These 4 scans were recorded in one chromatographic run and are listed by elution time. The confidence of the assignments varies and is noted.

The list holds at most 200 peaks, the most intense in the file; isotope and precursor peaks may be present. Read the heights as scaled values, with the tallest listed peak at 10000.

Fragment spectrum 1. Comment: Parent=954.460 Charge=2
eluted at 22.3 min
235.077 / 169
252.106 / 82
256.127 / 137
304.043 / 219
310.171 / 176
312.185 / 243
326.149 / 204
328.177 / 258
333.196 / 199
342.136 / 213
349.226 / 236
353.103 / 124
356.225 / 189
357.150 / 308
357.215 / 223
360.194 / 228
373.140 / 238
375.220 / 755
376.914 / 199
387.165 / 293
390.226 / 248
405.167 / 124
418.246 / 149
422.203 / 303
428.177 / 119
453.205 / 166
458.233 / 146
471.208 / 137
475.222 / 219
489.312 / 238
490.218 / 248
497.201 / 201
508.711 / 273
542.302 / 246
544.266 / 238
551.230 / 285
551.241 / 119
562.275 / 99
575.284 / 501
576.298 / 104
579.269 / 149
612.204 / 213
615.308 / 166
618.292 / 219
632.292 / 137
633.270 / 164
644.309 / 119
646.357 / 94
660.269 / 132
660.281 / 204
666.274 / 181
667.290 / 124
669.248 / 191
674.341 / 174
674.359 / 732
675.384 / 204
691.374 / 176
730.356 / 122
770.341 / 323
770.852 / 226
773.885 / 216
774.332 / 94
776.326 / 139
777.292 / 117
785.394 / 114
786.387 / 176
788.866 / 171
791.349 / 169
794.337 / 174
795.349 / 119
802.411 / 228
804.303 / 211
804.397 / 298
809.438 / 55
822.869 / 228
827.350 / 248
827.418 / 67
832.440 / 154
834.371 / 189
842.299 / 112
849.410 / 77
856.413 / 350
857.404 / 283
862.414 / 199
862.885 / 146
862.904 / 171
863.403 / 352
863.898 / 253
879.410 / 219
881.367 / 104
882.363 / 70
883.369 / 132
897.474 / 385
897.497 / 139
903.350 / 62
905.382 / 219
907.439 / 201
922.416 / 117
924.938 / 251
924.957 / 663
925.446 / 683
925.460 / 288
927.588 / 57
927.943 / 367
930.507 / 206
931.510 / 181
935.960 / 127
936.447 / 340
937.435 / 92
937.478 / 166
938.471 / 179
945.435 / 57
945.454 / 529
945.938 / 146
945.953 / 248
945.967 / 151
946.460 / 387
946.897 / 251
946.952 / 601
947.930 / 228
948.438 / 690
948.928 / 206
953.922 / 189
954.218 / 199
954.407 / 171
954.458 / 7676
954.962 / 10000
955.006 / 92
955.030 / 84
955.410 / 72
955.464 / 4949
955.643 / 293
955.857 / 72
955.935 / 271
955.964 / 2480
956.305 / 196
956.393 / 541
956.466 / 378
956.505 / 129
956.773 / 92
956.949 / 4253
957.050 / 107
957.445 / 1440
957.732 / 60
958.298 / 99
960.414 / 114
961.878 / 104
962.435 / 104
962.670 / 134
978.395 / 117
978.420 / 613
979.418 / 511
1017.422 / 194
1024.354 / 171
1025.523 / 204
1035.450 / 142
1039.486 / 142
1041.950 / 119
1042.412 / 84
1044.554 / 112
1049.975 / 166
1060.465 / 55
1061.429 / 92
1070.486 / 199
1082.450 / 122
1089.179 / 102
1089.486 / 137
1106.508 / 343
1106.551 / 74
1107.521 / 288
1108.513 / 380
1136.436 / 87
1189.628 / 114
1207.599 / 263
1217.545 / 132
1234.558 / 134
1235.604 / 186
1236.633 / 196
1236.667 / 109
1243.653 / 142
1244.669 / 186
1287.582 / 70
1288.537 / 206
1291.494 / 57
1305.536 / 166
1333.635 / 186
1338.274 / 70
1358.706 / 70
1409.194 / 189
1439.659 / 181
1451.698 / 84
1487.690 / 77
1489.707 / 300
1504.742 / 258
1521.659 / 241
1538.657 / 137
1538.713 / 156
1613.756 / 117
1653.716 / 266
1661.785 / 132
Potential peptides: {"ALFQDVQKPSQDEW[+31.9898]GK": "very low"}
Peak assignments:
422.203 → y3
551.241 → y4
575.284 → b5
646.357 → a6
666.274 → y5
674.359 → b6
776.326 → y6-H2O
785.394 → b7-NH3
788.866 → y13 2+
794.337 → y6
802.411 → b7
862.414 → y14 2+
881.367 → y7
882.363 → y7 isotope
930.507 → b8
931.510 → b8 isotope
945.454 → precursor-H2O 2+
945.938 → precursor-NH3 2+
945.953 → precursor-H2O 2+ isotope
946.460 → precursor-H2O 2+ 2nd isotope
954.458 → precursor 2+
954.962 → precursor 2+ isotope
960.414 → y8-H2O
978.420 → y8
979.418 → y8 isotope
1089.486 → y9-NH3
1106.508 → y9
1107.521 → y9 isotope
1217.545 → y10-NH3
1234.558 → y10
1333.635 → y11

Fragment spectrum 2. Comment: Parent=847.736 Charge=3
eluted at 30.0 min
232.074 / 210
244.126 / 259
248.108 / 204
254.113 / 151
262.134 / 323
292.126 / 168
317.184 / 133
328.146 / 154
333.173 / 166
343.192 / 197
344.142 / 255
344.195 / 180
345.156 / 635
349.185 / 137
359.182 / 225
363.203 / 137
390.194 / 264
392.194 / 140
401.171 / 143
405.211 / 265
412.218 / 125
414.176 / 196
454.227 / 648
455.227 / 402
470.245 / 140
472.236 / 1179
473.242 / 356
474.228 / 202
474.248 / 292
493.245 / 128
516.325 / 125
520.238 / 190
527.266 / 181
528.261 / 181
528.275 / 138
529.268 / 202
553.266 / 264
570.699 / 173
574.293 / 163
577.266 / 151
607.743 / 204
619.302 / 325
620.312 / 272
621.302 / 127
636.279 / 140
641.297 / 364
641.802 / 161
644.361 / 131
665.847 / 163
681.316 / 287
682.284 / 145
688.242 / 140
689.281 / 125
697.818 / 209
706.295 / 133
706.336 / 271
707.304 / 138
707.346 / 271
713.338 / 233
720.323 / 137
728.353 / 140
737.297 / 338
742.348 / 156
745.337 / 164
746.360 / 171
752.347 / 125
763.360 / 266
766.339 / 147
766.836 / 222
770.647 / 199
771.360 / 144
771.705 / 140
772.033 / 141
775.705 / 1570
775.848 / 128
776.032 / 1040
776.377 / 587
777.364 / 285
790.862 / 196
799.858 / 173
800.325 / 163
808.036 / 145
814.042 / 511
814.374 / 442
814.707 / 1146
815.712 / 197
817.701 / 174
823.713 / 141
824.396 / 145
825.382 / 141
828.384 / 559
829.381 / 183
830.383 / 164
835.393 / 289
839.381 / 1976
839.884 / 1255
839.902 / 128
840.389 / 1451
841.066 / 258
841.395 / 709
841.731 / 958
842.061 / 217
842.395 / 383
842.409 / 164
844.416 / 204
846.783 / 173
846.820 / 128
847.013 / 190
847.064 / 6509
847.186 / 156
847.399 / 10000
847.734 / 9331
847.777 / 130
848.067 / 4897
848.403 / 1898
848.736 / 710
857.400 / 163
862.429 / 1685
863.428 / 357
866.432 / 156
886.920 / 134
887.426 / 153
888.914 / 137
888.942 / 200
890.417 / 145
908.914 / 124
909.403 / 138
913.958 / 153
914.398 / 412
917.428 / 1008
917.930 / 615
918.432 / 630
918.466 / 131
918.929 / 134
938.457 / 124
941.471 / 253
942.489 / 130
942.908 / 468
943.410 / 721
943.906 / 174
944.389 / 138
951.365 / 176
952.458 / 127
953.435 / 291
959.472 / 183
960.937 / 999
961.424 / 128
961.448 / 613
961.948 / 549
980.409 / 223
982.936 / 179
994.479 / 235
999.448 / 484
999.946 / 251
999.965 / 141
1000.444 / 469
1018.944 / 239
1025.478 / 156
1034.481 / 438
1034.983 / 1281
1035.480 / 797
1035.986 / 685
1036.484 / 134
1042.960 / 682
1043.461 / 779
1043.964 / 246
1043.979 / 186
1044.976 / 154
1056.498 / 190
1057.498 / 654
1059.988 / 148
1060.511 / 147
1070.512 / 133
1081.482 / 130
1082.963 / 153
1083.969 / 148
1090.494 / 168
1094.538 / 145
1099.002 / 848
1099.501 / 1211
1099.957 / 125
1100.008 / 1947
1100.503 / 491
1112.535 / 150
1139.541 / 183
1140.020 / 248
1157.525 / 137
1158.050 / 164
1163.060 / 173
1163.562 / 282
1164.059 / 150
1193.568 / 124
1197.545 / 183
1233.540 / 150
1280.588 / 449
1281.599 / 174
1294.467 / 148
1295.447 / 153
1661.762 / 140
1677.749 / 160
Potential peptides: {"VDKEFSGVPWNSHDIFQYQDK at M+2": "high"}
Formula: C116H163N29O36 | Bonds covered: 19 of 20
Peak assignments:
244.126 → y2-H2O
262.134 → y2
292.126 → int(QY)
343.192 → b3
345.156 → b6-NH3 2+
390.194 → y3
405.211 → int(KEF)
454.227 → b4-H2O
455.227 → b4-H2O isotope
472.236 → b4
473.242 → b4 isotope
520.238 → y8-NH3 2+
553.266 → y4
619.302 → b5
621.302 → b11-H2O 2+
681.316 → y5
697.818 → y11 2+
706.336 → b6
707.346 → b6 isotope
737.297 → int(PWNSHD)
742.348 → b13 2+
745.337 → b7-H2O
763.360 → b7
790.862 → y12 2+
799.858 → b14 2+
814.042 → y20 3+
814.374 → y20 3+ isotope
814.707 → y20 3+ 2nd isotope
828.384 → y6
829.381 → y6 isotope
830.383 → y6 2nd isotope
839.381 → y13 2+
839.884 → y13 2+ isotope
840.389 → y13 2+ 2nd isotope
841.066 → precursor-H2O 3+
841.395 → precursor-H2O 3+ isotope
841.731 → precursor-H2O 3+ 2nd isotope
842.061 → precursor-H2O 3+ 3rd isotope
844.416 → b8-H2O
847.064 → precursor 3+
847.399 → precursor 3+ isotope
847.734 → precursor 3+ 2nd isotope
848.067 → precursor 3+ 3rd isotope
862.429 → b8
863.428 → b8 isotope
888.914 → y14 2+
908.914 → y15-NH3 2+
917.428 → y15 2+
917.930 → y15 2+ isotope
918.432 → y15 2+ 2nd isotope
918.929 → y15 2+ 3rd isotope
941.471 → y7
959.472 → b9
960.937 → y16 2+
1025.478 → y17-H2O 2+
1034.481 → y17 2+
1034.983 → y17 2+ isotope
1035.480 → y17 2+ 2nd isotope
1035.986 → y17 2+ 3rd isotope
1056.498 → y8
1057.498 → y8 isotope
1090.494 → y18-NH3 2+
1099.002 → y18 2+
1099.501 → y18 2+ isotope
1100.008 → y18 2+ 2nd isotope
1100.503 → y18 2+ 3rd isotope
1139.541 → b19 2+
1163.060 → y19 2+
1163.562 → y19 2+ isotope
1164.059 → y19 2+ 2nd isotope
1193.568 → y9
1280.588 → y10
1281.599 → y10 isotope
1677.749 → y13

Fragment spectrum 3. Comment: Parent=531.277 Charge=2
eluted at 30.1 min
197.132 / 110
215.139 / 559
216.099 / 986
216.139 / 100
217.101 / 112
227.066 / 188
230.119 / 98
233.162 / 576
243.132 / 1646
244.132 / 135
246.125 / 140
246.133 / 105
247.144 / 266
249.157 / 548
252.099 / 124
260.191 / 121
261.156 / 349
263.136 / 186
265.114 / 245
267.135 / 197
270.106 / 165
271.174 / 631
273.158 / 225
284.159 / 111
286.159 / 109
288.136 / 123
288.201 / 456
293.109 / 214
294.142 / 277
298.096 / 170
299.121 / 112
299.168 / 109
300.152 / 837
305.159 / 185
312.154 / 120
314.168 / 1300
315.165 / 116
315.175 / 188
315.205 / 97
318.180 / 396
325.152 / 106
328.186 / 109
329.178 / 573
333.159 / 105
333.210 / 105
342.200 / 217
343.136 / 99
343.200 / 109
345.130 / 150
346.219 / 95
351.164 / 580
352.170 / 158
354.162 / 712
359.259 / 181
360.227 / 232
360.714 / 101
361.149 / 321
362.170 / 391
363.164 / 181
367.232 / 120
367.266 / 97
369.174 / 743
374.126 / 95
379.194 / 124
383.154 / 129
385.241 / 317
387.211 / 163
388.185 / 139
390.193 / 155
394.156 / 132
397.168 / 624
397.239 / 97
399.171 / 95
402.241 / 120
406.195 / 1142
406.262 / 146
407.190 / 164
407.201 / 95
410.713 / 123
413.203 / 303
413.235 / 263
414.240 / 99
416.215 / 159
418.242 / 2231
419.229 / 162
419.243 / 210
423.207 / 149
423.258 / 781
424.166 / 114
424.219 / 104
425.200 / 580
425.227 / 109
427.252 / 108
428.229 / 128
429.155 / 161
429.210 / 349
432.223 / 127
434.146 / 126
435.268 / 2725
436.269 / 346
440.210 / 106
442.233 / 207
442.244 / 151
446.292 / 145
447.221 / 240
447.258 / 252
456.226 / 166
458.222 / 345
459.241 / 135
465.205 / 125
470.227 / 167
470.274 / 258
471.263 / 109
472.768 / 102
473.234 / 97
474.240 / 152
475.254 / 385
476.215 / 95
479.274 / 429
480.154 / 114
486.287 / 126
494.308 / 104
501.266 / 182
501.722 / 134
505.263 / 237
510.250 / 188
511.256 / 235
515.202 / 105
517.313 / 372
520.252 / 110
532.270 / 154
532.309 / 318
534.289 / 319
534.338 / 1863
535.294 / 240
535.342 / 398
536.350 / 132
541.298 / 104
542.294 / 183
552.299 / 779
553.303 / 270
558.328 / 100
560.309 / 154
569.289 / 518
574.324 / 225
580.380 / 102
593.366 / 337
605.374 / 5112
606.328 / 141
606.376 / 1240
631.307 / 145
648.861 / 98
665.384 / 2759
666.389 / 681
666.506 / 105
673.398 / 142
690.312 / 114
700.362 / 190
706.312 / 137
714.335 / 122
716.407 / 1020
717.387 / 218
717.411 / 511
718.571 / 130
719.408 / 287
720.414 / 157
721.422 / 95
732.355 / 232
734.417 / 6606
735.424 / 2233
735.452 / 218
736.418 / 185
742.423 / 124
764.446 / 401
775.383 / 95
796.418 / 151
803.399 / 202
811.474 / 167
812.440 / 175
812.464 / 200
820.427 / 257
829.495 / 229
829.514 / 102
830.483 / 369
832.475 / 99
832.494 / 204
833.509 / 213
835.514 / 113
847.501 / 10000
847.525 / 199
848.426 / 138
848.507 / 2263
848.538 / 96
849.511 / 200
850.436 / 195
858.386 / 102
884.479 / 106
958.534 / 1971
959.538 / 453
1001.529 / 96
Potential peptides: {"[-18.0106]-EDAVLEYLK": "low"}
Peak assignments:
227.066 → b2
260.191 → y2
270.106 → a3
298.096 → b3
369.174 → a4
397.168 → b4
418.242 → y7 2+
423.258 → y3
510.250 → b5
534.289 → y4-H2O
552.299 → y4
553.303 → y4 isotope
665.384 → y5
666.389 → y5 isotope
764.446 → y6

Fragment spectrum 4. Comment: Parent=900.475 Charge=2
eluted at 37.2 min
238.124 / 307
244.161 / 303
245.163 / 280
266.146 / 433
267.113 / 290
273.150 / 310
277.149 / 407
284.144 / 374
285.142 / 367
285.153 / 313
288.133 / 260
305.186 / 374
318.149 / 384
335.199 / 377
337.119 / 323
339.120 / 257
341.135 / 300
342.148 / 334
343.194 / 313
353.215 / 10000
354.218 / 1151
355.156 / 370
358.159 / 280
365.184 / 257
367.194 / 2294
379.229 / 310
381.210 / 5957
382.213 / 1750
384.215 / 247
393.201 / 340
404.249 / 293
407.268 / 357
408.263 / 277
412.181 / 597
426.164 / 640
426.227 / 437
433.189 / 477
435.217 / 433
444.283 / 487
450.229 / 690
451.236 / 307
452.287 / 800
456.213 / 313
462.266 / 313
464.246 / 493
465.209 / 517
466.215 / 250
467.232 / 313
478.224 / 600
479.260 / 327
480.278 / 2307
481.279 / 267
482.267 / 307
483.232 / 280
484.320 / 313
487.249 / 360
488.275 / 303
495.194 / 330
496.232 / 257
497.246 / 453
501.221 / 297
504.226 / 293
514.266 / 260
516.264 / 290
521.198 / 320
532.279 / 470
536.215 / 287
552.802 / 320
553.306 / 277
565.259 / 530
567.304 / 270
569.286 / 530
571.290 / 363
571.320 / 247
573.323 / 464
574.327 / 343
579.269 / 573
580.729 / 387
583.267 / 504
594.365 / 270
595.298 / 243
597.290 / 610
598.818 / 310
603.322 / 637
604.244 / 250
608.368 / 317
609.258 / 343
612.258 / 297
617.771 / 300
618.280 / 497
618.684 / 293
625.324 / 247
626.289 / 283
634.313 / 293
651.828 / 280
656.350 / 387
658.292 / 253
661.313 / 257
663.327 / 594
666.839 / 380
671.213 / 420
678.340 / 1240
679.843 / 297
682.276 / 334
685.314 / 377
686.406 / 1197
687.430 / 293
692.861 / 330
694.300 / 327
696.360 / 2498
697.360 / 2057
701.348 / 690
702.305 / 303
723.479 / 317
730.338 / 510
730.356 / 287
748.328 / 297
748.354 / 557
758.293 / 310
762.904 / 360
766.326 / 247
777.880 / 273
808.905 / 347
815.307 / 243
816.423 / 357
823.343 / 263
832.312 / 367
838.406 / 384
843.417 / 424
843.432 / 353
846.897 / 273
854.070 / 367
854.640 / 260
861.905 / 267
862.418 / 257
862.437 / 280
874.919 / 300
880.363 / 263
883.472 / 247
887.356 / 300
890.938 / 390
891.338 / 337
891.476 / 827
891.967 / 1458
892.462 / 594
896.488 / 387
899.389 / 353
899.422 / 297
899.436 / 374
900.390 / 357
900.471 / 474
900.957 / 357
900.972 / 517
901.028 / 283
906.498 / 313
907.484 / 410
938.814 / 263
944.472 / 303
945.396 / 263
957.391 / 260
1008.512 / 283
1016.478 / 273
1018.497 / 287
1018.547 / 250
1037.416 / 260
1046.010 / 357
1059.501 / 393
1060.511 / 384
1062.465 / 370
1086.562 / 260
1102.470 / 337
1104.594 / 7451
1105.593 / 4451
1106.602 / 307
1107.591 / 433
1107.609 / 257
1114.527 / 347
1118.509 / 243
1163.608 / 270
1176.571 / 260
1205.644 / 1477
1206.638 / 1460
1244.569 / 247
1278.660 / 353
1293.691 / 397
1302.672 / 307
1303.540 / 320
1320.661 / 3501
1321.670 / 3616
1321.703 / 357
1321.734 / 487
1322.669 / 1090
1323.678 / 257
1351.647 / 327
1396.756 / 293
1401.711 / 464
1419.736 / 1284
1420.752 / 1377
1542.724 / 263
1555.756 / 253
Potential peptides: {"LD[-18.0106]GLVDTPTGYIESLPK": "very low"}
Peak assignments:
244.161 → y2
353.215 → a4
354.218 → a4 isotope
367.194 → int(D[-18.0106]GLV)
381.210 → b4
382.213 → b4 isotope
444.283 → y4
452.287 → a5
462.266 → b5-H2O
480.278 → b5
481.279 → b5 isotope
532.279 → int(PTGYI)
552.802 → y10 2+
553.306 → y10 2+ isotope
573.323 → y5
574.327 → y5 isotope
595.298 → b6
603.322 → y11 2+
651.828 → y12-H2O 2+
678.340 → b7-H2O
686.406 → y6
696.360 → b7
697.360 → b7 isotope
891.476 → precursor-H2O 2+
891.967 → precursor-NH3 2+
892.462 → precursor-NH3 2+ isotope
900.471 → precursor 2+
900.972 → precursor 2+ isotope
906.498 → y8
1086.562 → y10-H2O
1104.594 → y10
1105.593 → y10 isotope
1106.602 → y10 2nd isotope
1107.609 → y10 3rd isotope
1114.527 → b11
1205.644 → y11
1206.638 → y11 isotope
1302.672 → y12-H2O
1320.661 → y12
1321.670 → y12 isotope
1322.669 → y12 2nd isotope
1323.678 → y12 3rd isotope
1401.711 → y13-H2O
1419.736 → y13

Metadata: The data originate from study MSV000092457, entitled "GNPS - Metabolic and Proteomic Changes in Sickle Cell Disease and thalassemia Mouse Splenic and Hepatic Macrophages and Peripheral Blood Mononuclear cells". The analysed material came from Mus musculus. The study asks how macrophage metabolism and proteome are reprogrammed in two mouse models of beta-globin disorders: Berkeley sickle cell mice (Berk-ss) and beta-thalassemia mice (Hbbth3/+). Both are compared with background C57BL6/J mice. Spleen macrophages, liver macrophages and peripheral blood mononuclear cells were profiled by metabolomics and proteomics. Conditions of this sample: material: spleen macrophages; health: beta-thalassemia; genotype: Hbbth3/+ (heterozygous beta1/beta2 globin deletion). Protease for the digest: trypsin. The experiment used timsTOF Pro 2 as its mass spectrometer.